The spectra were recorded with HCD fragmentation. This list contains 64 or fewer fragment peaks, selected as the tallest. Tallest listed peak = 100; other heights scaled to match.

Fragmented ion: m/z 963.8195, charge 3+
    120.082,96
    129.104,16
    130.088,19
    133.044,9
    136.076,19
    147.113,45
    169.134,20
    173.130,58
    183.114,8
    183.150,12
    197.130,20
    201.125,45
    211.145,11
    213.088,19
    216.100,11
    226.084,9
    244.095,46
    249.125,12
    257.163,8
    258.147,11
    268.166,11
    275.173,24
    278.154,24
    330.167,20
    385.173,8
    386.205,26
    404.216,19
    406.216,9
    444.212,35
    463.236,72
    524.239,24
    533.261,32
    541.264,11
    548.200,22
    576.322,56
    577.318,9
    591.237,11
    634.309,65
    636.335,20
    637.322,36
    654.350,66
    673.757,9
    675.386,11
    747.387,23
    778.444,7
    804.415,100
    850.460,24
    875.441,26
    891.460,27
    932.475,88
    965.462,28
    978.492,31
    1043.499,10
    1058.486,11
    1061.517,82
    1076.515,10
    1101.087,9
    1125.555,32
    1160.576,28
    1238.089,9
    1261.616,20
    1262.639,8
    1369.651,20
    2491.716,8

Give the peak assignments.
m/z 147.113: y1 +K
m/z 275.173: y2 +Q
m/z 404.216: y3 +E
m/z 533.261: y4 +E
m/z 634.309: y5 +T
m/z 747.387: y6 +L
m/z 804.415: y7 +G
m/z 875.441: y8 +A
m/z 932.475: y9 +G
m/z 1061.517: y10 +E
m/z 1160.576: y11 +V
m/z 1261.616: y12 +T
m/z 201.125: b2 +SL
m/z 330.167: b3 +Q[Deamidated]
m/z 444.212: b4 +N
m/z 541.264: b5 +P
m/z 654.350: b6 +L
m/z 850.460: b8 +PV
m/z 129.104: y1-18
m/z 130.088: y1-17
m/z 257.163: y2-18
m/z 258.147: y2-17
m/z 386.205: y3-18
m/z 1043.499: y10-18
m/z 183.114: b2-18
m/z 524.239: b5-17
m/z 636.335: b6-18
m/z 637.322: b6-17
m/z 173.130: a2
m/z 169.134: PV-28 internal
m/z 183.150: PL-28 internal
m/z 197.130: PV internal
m/z 211.145: PL internal
m/z 216.100: Q[Deamidated]N-28 internal
m/z 244.095: Q[Deamidated]N internal
m/z 249.125: TF internal
m/z 268.166: PVA internal
m/z 120.082: imm F
m/z 133.044: imm C(cam)

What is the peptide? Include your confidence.
SLQ[Deamidated]NPLPVALEGC[Carbamidomethyl]TFTVEGAGLTEEQK
Probability correct: 98%
Not ruled out: n/a

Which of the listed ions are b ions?
b2, b3, b4, b5, b6 and b8.

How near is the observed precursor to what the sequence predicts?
+8.8 ppm, based on a calculated m/z of 963.8111.

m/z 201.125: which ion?
At m/z 201.125 the ion is b2, which denotes the first 2 residues (SL), charge 1+.